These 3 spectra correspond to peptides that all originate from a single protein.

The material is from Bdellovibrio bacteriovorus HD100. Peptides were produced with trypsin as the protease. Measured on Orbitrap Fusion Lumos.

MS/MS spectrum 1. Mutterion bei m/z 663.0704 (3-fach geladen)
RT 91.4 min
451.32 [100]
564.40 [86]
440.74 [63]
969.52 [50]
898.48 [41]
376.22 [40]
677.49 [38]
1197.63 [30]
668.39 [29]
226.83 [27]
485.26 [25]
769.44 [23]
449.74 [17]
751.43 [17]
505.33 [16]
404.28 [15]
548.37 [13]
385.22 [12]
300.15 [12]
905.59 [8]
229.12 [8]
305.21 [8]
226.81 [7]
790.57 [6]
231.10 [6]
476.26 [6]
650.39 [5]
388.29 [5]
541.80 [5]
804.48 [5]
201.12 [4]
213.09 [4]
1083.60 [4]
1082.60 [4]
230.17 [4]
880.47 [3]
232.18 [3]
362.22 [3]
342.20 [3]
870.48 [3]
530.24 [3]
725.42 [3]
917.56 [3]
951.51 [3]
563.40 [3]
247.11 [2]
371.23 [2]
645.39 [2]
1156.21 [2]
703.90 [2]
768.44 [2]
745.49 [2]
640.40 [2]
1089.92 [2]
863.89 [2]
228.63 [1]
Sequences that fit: {"(+304.21)-VTYTEAIDILLK(+304.21)": "high"}
Fragment ions: 201.12 = internal ID-CO, 213.09 = internal TE-H2O, 229.12 = internal ID, 231.10 = internal TE, 300.15 = internal AID, 305.21 = tag ion, 342.20 = internal IDI, 404.28 = b(1), 451.32 = y(1), 505.33 = b(2), 564.40 = y(2), 640.40 = a(3), 650.39 = b(3)-H2O, 668.39 = b(3), 677.49 = y(3), 751.43 = b(4)-H2O, 769.44 = b(4), 790.57 = y(4), 870.48 = a(5), 880.47 = b(5)-H2O, 898.48 = b(5), 905.59 = y(5), 951.51 = b(6)-H2O, 969.52 = b(6), 1082.60 = b(7), 1083.60 = b(7) isotope, 1197.63 = b(8)

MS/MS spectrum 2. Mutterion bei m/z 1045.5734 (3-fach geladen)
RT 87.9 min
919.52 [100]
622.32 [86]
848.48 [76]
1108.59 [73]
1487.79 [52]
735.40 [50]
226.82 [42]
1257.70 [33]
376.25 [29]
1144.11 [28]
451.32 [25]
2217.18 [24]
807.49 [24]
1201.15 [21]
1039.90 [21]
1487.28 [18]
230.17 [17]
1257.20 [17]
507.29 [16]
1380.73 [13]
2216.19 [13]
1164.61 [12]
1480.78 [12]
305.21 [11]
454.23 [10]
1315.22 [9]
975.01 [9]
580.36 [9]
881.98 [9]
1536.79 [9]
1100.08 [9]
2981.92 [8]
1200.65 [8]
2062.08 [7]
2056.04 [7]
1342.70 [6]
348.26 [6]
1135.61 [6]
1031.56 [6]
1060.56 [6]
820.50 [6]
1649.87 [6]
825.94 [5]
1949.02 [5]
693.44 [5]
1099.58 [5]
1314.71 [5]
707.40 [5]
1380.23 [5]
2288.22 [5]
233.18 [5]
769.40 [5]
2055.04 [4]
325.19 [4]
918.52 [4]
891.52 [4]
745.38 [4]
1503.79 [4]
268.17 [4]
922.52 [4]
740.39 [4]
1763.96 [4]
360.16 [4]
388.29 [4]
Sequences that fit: {"(+304.21)-AMDLLAPGIGEIIGGSQREDNLEK(+304.21)": "high"}
Fragment ions: 268.17 = internal PGI, 305.21 = tag ion, 325.19 = internal PGIG, 348.26 = a(1), 360.16 = internal MDL, 376.25 = b(1), 451.32 = y(1), 454.23 = internal PGIGE, 507.29 = b(2), 580.36 = y(2), 622.32 = b(3), 693.44 = y(3), 707.40 = a(4), 735.40 = b(4), 740.39 = y(10) 2+, 807.49 = y(4), 820.50 = a(5), 848.48 = b(5), 881.98 = y(13) 2+, 891.52 = a(6), 919.52 = b(6), 922.52 = y(5), 975.01 = y(15) 2+, 1031.56 = y(16) 2+, 1039.90 = parent-NH3 3+, 1099.58 = y(18)-H2O 2+, 1100.08 = y(18)-NH3 2+, 1108.59 = y(18) 2+, 1135.61 = y(19)-NH3 2+, 1144.11 = y(19) 2+, 1164.61 = b(20) 2+, 1200.65 = y(20) 2+, 1201.15 = y(20) 2+ isotope, 1257.20 = y(21) 2+, 1257.70 = y(21) 2+ isotope, 1314.71 = y(22) 2+, 1315.22 = y(22) 2+ isotope, 1342.70 = b(23) 2+, 1380.23 = y(23) 2+, 1380.73 = y(23) 2+ isotope, 1536.79 = y(11), 1649.87 = y(12), 1949.02 = y(15), 2216.19 = y(18), 2217.18 = y(18) isotope

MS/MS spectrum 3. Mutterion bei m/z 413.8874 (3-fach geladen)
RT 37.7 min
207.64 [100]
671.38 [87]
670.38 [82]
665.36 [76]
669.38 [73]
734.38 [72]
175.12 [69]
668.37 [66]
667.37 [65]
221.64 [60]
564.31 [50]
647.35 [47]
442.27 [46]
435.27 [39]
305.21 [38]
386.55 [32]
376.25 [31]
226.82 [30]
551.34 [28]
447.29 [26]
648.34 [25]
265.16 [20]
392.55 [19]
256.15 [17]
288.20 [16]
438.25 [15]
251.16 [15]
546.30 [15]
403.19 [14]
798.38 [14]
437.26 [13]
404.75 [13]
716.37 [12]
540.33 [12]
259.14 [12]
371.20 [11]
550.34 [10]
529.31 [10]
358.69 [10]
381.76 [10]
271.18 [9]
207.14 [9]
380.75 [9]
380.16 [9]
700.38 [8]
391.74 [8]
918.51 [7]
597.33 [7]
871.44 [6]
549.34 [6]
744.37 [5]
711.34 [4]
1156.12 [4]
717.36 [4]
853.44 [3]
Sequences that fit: {"(+304.21)-HSM(+15.99)EFLR": "high"}
Fragment ions: 175.12 = y(1), 221.64 = b(1) 2+, 256.15 = b(2)-H2O 2+, 265.16 = b(2) 2+, 271.18 = y(2)-NH3, 288.20 = y(2), 305.21 = tag ion, 392.55 = parent-CH4SO 3+, 403.19 = b(4) 2+, 435.27 = y(3), 442.27 = b(1), 529.31 = b(2), 546.30 = y(4)-H2O, 564.31 = y(4), 647.35 = y(5)-CH4SO, 648.34 = a(3), 711.34 = y(5), 734.38 = y(6)-CH4SO, 798.38 = y(6)

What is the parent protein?
Asparagine--tRNA ligase (asnS, Q6MP15).

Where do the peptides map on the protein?
HSMEFLR (164-170), VTYTEAIDILLK (359-370), AMDLLAPGIGEIIGGSQREDNLEK (427-450).

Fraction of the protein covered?
43/514 residues (8%).